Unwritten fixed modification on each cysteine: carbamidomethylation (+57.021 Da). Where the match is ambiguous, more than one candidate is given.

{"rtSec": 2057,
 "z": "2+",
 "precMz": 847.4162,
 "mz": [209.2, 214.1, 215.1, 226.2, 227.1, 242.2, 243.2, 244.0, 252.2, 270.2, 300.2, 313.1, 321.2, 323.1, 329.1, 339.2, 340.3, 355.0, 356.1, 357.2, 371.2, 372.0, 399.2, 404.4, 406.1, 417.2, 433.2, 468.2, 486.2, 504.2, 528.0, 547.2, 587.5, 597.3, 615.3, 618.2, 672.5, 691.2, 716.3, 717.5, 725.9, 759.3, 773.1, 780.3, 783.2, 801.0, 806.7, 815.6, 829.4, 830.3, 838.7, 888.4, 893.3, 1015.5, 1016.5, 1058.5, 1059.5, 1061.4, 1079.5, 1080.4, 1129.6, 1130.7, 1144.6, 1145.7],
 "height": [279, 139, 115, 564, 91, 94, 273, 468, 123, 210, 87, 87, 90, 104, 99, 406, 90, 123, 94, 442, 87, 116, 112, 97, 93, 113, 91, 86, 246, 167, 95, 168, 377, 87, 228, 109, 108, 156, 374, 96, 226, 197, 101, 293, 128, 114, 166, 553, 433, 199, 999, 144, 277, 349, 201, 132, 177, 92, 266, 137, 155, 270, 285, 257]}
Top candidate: DKLEEWIEM[+15.9949]SNRK
Est. probability: 0.99
Mods: oxidation on M9; Calculated monoisotopic mass: 1692.8141 Da; Precursor mass error: +2.2 ppm; Cleavages seen: 8 of 12; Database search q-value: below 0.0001; Order taken from the database: D1-K2, E8-M9, N11-K13
Interpreted peaks: b2-18 at 226.2, b2 at 244.0, a3 at 329.1, b3-18 at 339.2, b3 at 357.2, y3-18 at 399.2, y3 at 417.2, b4-18 at 468.2, b4 at 486.2, y4 at 504.2, b5 at 615.3, y11^2 at 725.9, y6 at 780.3, precursor-18^2 at 838.7, y7 at 893.3, y8-18 at 1061.4, y8 at 1079.5, y8 iso1 at 1080.4

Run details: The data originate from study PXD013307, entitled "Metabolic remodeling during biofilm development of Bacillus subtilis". Sample species: Bacillus subtilis subsp. subtilis NCIB 3610 = ATCC 6051 = DSM 10. The sample: strain: NCIB 3610; material: pellicle biofilm cells; time: 32 h. The digestion used trypsin. Tandem mass spectra were obtained by HCD. Fragments were measured at unit resolution, so match them within 0.5 m/z.